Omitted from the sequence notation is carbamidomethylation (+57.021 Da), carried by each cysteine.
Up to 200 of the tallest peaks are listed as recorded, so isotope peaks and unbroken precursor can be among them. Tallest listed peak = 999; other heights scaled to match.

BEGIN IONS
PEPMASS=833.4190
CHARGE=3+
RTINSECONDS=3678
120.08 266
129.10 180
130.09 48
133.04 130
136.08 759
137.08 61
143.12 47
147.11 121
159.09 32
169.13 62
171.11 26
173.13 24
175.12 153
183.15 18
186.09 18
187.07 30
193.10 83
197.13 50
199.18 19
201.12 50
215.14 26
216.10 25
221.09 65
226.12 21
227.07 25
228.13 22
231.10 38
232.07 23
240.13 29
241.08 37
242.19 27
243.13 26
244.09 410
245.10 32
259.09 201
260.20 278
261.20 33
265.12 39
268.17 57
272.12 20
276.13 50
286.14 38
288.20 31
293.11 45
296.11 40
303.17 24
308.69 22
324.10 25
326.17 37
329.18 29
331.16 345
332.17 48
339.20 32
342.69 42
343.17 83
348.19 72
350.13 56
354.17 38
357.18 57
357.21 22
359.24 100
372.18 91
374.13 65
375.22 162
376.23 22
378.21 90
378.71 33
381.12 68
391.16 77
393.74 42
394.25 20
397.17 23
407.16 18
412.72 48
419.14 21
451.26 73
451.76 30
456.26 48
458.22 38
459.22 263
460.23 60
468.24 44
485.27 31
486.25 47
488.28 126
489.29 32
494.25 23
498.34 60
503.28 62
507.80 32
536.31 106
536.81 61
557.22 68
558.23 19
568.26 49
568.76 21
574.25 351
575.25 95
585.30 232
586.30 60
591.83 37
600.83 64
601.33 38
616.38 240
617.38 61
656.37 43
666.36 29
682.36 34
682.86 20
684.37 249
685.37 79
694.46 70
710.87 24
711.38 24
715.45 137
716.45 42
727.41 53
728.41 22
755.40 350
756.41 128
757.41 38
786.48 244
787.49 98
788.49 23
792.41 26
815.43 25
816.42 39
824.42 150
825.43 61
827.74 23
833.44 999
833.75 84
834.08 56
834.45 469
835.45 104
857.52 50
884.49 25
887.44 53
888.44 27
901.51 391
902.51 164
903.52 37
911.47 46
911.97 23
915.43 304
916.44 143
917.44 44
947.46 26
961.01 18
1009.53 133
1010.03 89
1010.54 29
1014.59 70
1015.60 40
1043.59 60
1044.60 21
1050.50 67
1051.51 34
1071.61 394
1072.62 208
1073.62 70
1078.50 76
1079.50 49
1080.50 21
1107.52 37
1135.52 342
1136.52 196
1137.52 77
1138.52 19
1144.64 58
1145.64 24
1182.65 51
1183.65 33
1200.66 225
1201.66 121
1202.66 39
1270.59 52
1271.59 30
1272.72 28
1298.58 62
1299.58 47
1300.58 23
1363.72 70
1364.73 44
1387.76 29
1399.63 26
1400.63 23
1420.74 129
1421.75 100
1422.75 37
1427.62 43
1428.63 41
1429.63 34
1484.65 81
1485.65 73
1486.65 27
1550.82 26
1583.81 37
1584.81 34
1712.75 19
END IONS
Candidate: RADIEVACYGYEGIDAVKEALR 0.99
PTMs: only the fixed ones
Molecular formula: C108H172N30O36S
Theoretical neutral mass: 2497.2271 Da
Precursor error: +3.2 ppm
Taxon: Homo sapiens
Neutral mass: 2497.235 Da
Peak identities:
| m/z | ion |
|---|---|
| 175.12 | y1 |
| 288.20 | y2 |
| 359.24 | y3 |
| 488.28 | y4 |
| 616.38 | y5 |
| 308.69 | y5^2 |
| 715.45 | y6 |
| 786.48 | y7 |
| 393.74 | y7^2 |
| 901.51 | y8 |
| 451.26 | y8^2 |
| 1014.59 | y9 |
| 507.80 | y9^2 |
| 1071.61 | y10 |
| 536.31 | y10^2 |
| 1200.66 | y11 |
| 600.83 | y11^2 |
| 1363.72 | y12 |
| 682.36 | y12^2 |
| 1420.74 | y13 |
| 710.87 | y13^2 |
| 1583.81 | y14 |
| 792.41 | y14^2 |
| 343.17 | b3 |
| 456.26 | b4 |
| 585.30 | b5 |
| 684.37 | b6 |
| 342.69 | b6^2 |
| 755.40 | b7 |
| 378.21 | b7^2 |
| 915.43 | b8 |
| 458.22 | b8^2 |
| 1078.50 | b9 |
| 1135.52 | b10 |
| 568.26 | b10^2 |
| 1298.58 | b11 |
| 1427.62 | b12 |
| 1484.65 | b13 |
| 1712.75 | b15 |
| 884.49 | y8-NH3 |
| 1182.65 | y11-H2O |
| 591.83 | y11-H2O^2 |
| 666.36 | b6-H2O |
| 656.37 | a6 |
| 727.41 | a7 |
| 887.44 | a8 |
| 1050.50 | a9 |
| 1107.52 | a10 |
| 1270.59 | a11 |
| 1399.63 | a12 |
| 827.74 | precursor-NH3^3 |
| 143.12 | internal-VA-CO |
| 171.11 | internal-VA |
| 187.07 | internal-AD |
| 193.10 | internal-YG-CO |
| 215.14 | internal-IE-CO |
| 221.09 | internal-YG |
| 232.07 | internal-AC |
| 243.13 | internal-IE |
| 265.12 | internal-YE-CO |
| 286.14 | internal-GID |
| 293.11 | internal-YE |
| 296.11 | internal-CY-CO |
| 324.10 | internal-CY |
| 329.18 | internal-KEA |
| 339.20 | internal-VKE-H2O |
| 350.13 | internal-GYE |
| 357.18 | internal-GIDA |
| 357.21 | internal-VKE |
| 381.12 | internal-CYG |
| 407.16 | internal-GYEG |
| 133.04 | imm(C(cam)) |
| 136.08 | imm(Y) |
| 137.08 | imm(Y) 13C |
| 378.71 | b7^2 13C |
| 394.25 | y7^2 13C |
| 451.76 | y8^2 13C |
| 489.29 | y4 13C |
| 536.81 | y10^2 13C |
| 568.76 | b10^2 13C |
| 586.30 | b5 13C |
| 601.33 | y11^2 13C |
| 617.38 | y5 13C |
| 682.86 | y12^2 13C |
| 685.37 | b6 13C |
| 711.38 | y13^2 13C |
| 716.45 | y6 13C |
| 728.41 | a7 13C |
| 756.41 | b7 13C |
| 757.41 | b7 13C2 |
| 787.49 | y7 13C |
| 788.49 | y7 13C2 |
| 888.44 | a8 13C |
| 902.51 | y8 13C |
| 903.52 | y8 13C2 |
| 916.44 | b8 13C |
| 917.44 | b8 13C2 |
| 1015.60 | y9 13C |
| 1051.51 | a9 13C |
| 1072.62 | y10 13C |
| 1073.62 | y10 13C2 |
| 1079.50 | b9 13C |
| 1080.50 | b9 13C2 |
| 1136.52 | b10 13C |
| 1137.52 | b10 13C2 |
| 1138.52 | b10 13C3 |
| 1183.65 | y11-H2O 13C |
| 1201.66 | y11 13C |
| 1202.66 | y11 13C2 |
| 1271.59 | a11 13C |
| 1299.58 | b11 13C |
| 1300.58 | b11 13C2 |
| 1364.73 | y12 13C |
| 1400.63 | a12 13C |
| 1421.75 | y13 13C |
| 1422.75 | y13 13C2 |
| 1428.63 | b12 13C |
| 1429.63 | b12 13C2 |
| 1485.65 | b13 13C |
| 1486.65 | b13 13C2 |
| 1584.81 | y14 13C |

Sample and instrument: Sampled organism(s): Homo sapiens. Sample details: clinical group: histologically normal; time: fetal; material: liver; extract: basic reversed-phase peptide fractionation; method: basic reversed-phase fractionation, LTQ Orbitrap Elite; fraction: 15. For these spectra the fragmentation method was HCD.